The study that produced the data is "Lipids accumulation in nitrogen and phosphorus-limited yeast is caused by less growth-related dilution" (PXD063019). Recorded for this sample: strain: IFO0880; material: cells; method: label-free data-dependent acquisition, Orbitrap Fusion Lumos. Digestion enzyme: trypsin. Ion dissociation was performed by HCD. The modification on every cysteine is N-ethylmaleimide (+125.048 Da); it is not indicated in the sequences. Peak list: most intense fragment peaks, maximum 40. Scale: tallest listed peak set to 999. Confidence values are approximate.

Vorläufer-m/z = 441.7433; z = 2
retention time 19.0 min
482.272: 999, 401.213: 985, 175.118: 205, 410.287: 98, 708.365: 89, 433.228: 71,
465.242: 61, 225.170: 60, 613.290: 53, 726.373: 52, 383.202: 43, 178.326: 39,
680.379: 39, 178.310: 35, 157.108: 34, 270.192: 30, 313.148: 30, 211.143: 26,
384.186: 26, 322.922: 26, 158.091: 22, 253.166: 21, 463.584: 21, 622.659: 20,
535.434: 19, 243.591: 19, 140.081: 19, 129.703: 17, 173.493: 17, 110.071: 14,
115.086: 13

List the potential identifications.
RLPDPER 98%

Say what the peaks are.
y1-H2O at 157.108 | y1-NH3 at 158.091 | y1 at 175.118 | LP internal at 211.143 | b2-NH3 at 253.166 | b2 at 270.192 | y3-H2O at 383.202 | y3-NH3 at 384.186 | y3 at 401.213 | p-NH3²⁺ at 433.228 | b4-NH3 at 465.242 | b4 at 482.272 | y5 at 613.290 | b6 at 708.365 | y6 at 726.373